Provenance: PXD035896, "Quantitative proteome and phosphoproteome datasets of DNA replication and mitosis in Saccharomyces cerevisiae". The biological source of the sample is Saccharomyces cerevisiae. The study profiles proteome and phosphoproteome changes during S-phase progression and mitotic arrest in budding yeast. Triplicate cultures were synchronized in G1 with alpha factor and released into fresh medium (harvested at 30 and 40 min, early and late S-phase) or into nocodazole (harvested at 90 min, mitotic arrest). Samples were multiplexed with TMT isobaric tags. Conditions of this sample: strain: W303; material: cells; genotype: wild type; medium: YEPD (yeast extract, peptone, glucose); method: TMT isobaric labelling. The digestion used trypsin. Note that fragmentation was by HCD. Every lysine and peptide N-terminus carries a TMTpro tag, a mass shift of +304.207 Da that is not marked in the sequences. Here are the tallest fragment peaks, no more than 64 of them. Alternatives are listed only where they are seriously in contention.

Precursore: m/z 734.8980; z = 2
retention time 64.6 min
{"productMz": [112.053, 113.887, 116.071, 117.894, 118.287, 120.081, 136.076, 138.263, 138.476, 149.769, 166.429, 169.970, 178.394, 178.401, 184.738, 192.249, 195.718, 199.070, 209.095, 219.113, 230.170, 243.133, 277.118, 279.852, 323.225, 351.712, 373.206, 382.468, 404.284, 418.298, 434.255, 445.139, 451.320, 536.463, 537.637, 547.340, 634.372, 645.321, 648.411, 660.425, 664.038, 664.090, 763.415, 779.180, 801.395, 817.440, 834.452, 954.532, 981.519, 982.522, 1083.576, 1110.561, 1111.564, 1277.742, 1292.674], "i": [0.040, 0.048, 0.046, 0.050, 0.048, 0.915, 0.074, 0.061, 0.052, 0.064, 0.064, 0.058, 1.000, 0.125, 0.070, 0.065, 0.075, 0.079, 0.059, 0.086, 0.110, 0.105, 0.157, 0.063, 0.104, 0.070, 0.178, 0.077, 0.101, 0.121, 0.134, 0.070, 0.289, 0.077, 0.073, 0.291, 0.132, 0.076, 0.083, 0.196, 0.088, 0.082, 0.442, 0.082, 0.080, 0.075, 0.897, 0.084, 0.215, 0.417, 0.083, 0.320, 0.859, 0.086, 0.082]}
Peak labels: b_1 +E = 434.255, b_2 +I = 547.340, b_3 +S = 634.372, b_4 +E = 763.415, b_5 +A = 834.452, b_6 +F = 981.519, b_7 +E = 1110.561, imm. F = 120.081
Possible identities:
#1 EISEAFEILN, near certain
Formula: C60[13C]7H106N12[15N]2O22
Calculated monoisotopic mass: 1467.7782 Da
Precursor mass error: +2.2 ppm
Matched intensity: 35%
Bond coverage: 7 of 9
Source protein: Protein SIS1 (SIS1, P25294)
Position in protein: 47-56
Species: Saccharomyces cerevisiae
Termini: one end was not made by the enzyme
Residues the ladder does not order: I8-N10